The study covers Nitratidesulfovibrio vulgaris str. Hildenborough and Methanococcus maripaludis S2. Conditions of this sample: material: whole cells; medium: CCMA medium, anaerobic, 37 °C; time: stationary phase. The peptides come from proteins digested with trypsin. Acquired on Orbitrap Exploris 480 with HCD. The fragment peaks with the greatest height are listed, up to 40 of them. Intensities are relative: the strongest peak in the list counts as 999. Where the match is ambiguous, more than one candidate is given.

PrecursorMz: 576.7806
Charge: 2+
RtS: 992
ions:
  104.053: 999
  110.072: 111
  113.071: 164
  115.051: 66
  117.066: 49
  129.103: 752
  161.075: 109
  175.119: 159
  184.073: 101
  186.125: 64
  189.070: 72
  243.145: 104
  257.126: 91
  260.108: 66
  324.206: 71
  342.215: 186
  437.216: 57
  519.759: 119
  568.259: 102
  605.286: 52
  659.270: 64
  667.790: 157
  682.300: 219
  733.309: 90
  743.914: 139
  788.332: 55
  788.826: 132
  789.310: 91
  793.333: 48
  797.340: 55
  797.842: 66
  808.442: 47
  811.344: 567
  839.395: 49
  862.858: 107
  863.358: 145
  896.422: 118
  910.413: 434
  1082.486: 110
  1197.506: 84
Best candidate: GGKVENMFDR (confident)
Modified residues: none
Monoisotopic mass: 1151.5393 Da
Mass error: +6.3 ppm
Intensity explained: 51%
Precursor neutral mass: 1151.547 Da
Ions assigned: 175.119 -> y1 +R; 437.216 -> y3 +FD; 568.259 -> y4 +M; 682.300 -> y5 +N; 811.344 -> y6 +E; 910.413 -> y7 +V; 519.759 -> y8++ +K; 115.051 -> b2 +GG; 243.145 -> b3 +K; 342.215 -> b4 +V; 793.333 -> y6-H2O; 324.206 -> b4-H2O; 186.125 -> int. GK; 104.053 -> imm M
Apparently also in the isolation window: GGMGSGMMQMHDGEGPHRGQNM (4+, m/z 576.23): 605.286 -> y5; 839.395 -> y7; 896.422 -> y8; 1082.486 -> y10; 1197.506 -> y11